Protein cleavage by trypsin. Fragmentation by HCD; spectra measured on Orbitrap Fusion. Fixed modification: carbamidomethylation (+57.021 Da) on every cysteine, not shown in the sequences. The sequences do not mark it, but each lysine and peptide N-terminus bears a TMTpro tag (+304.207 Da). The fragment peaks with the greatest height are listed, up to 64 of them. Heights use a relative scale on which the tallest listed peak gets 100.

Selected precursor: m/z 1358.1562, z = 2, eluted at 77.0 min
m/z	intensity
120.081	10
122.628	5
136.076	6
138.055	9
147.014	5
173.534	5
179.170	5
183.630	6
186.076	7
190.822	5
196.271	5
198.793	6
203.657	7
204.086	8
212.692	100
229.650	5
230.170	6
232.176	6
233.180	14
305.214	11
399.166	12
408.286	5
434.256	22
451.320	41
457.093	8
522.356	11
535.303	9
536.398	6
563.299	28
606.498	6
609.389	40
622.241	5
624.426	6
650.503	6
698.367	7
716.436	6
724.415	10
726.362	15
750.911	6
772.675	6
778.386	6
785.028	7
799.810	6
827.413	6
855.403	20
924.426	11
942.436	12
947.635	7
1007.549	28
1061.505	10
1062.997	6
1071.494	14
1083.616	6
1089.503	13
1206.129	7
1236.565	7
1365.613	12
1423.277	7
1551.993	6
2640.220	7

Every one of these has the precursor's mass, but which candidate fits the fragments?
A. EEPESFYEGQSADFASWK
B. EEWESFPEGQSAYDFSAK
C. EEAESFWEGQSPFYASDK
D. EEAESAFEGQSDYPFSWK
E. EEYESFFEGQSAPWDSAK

The answer is E.

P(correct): 99%
Fragment annotation: 451.320 y1; 609.389 y3; 1007.549 y6; 563.299 b2; 434.256 b1; 855.403 b4; 726.362 b3; 1071.494 b6-H2O; 1089.503 b6; 399.166 int. PWD; 1365.613 b8; 942.436 b5; 522.356 y2; 305.214 tag ion; 924.426 b5-H2O; 1061.505 a6; 120.081 imm(F); 724.415 y4; 535.303 a2; 698.367 a3; 1236.565 b7; 827.413 a4; 136.076 imm(Y)